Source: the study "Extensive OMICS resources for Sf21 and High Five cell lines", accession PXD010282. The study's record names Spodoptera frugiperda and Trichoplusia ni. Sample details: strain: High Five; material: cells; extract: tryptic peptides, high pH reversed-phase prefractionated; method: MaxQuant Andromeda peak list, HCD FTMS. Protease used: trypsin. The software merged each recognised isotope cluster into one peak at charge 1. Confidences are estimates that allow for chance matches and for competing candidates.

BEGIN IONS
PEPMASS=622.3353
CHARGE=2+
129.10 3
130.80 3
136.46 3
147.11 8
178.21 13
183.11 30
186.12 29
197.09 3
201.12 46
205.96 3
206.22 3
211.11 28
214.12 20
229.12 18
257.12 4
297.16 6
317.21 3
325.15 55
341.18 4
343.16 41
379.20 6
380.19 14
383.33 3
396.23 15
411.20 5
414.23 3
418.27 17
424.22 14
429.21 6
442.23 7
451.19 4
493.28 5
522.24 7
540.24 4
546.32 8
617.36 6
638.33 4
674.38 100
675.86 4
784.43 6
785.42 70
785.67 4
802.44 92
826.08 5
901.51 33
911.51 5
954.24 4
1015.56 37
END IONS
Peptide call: EVNVQGAQTAVK (almost certain, 99%)
Mods: none | Precursor error: -0.6 ppm | Share of listed intensity explained: 79% | Cleavages seen: 9 of 11 | Organism: Trichoplusia ni
Annotated peaks:
* 147.11 = y1
* 317.21 = y3
* 418.27 = y4
* 546.32 = y5
* 617.36 = y6
* 674.38 = y7
* 802.44 = y8
* 901.51 = y9
* 1015.56 = y10
* 229.12 = b2
* 343.16 = b3
* 442.23 = b4
* 129.10 = y1-H2O
* 784.43 = y8-H2O
* 785.42 = y8-NH3
* 211.11 = b2-H2O
* 325.15 = b3-H2O
* 424.22 = b4-H2O
* 201.12 = a2
* 186.12 = int(VN-CO)
* 214.12 = int(VN)
* 257.12 = int(QGA)